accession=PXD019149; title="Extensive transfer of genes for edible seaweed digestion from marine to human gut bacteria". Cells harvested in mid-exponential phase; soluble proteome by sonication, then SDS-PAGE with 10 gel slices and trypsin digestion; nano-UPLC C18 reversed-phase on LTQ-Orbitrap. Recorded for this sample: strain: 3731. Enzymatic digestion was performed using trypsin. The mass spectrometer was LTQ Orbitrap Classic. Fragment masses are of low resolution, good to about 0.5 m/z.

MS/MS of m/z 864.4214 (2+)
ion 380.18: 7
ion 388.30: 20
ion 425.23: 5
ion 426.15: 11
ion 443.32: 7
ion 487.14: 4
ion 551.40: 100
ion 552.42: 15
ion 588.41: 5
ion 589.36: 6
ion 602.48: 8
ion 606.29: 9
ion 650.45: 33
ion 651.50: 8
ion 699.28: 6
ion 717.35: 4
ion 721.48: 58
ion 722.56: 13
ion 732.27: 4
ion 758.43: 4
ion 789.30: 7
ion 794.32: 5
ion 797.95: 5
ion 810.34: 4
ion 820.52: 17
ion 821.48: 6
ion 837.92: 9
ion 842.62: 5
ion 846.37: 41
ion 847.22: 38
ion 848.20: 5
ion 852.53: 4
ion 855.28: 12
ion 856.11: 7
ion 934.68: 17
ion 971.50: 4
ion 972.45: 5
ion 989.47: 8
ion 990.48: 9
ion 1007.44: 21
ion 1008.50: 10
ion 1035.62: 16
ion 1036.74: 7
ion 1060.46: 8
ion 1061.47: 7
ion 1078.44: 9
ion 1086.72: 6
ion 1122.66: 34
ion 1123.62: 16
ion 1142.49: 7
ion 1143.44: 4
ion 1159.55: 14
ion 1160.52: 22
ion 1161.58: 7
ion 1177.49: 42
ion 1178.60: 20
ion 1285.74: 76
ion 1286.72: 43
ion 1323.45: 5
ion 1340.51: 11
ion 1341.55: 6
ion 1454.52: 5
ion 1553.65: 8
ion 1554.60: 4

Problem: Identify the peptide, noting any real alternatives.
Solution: DGNGVYSTNVAVYNVR (firm, 99%)

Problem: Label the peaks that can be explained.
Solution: 551.40 is y4, 1285.74 is y11, 721.48 is y6, 1286.72 is y11 isotope, 1177.49 is b12, 1122.66 is y10, 650.45 is y5, 1160.52 is b12-NH3, 1007.44 is b10, 388.30 is y3, 1178.60 is b12 isotope, 934.68 is y8, 820.52 is y7, 1123.62 is y10 isotope, 1035.62 is y9, 552.42 is y4 isotope, 1159.55 is b12-H2O, 722.56 is y6 isotope, 855.28 is parent-H2O++, 426.15 is b5-NH3, 1008.50 is b10 isotope, 606.29 is b6, 1078.44 is b11, 990.48 is b10-NH3, 989.47 is b10-H2O, 1553.65 is b15, 1060.46 is b11-H2O, 651.50 is y5 isotope, 1161.58 is b12-NH3 isotope, 1036.74 is y9 isotope, 443.32 is b5, 821.48 is y7 isotope, 589.36 is b6-NH3, 425.23 is b5-H2O, 797.95 is y15-H2O++, 794.32 is b8, 588.41 is b6-H2O, 1554.60 is b15 isotope